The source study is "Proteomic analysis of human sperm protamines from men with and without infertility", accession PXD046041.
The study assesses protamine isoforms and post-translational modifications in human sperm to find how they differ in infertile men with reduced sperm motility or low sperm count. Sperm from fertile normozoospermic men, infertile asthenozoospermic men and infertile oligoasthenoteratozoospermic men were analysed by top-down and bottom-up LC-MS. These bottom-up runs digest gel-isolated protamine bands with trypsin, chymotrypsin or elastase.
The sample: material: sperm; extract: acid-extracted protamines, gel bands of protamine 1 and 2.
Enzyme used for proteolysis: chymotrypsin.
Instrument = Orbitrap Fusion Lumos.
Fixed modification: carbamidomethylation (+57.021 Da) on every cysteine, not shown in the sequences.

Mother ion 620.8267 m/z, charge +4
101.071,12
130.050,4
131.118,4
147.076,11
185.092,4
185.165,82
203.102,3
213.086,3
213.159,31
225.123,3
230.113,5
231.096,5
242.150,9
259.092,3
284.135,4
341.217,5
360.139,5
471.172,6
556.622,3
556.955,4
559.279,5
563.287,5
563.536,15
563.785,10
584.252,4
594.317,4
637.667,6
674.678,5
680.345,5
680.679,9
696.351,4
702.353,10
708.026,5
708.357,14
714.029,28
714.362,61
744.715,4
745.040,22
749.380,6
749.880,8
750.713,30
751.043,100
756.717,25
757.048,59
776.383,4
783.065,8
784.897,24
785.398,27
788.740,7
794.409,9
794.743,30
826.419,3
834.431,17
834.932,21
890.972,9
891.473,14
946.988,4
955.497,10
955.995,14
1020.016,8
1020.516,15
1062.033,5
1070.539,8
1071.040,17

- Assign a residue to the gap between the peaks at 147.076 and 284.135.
  The distance between the peaks is 137.059, which fits the residue mass of histidine (H), 137.059.

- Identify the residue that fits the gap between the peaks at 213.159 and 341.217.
  Gap: 128.058 | Match: glutamine (Q) | Residue mass: 128.059

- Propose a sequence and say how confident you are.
  VLQTEELVANKQQRETKNSHQ - very strong

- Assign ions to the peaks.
  101.071 Q immonium; 130.050 y1-NH3+; 147.076 y1+; 185.165 a2+; 203.102 internal TE-CO; 213.086 internal TE-H2O; 213.159 b2+; 230.113 internal QT; 231.096 internal TE; 242.150 internal LQ; 259.092 internal EE; 284.135 y2+; 341.217 b3+; 360.139 internal TEE; 556.622 y14+++; 556.955 y14+++ isotope; 594.317 y15+++; 680.345 y17+++; 680.679 y17+++ isotope; 714.029 y18+++; 714.362 y18+++ isotope; 749.380 y12++; 749.880 y12++ isotope; 756.717 y19+++; 757.048 y19+++ isotope; 776.383 y13-NH3++; 784.897 y13++; 785.398 y13++ isotope; 794.409 y20+++; 834.431 y14++; 834.932 y14++ isotope; 890.972 y15++; 891.473 y15++ isotope; 946.988 y16-NH3++; 955.497 y16++; 955.995 y16++ isotope; 1020.016 y17++; 1020.516 y17++ isotope; 1062.033 y18-NH3++; 1070.539 y18++; 1071.040 y18++ isotope

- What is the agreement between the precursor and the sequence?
  Calculated m/z: 620.8268; error: -0.1 ppm.

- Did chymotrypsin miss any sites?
  Cleavage was missed after L2 and L7, for a total of 2.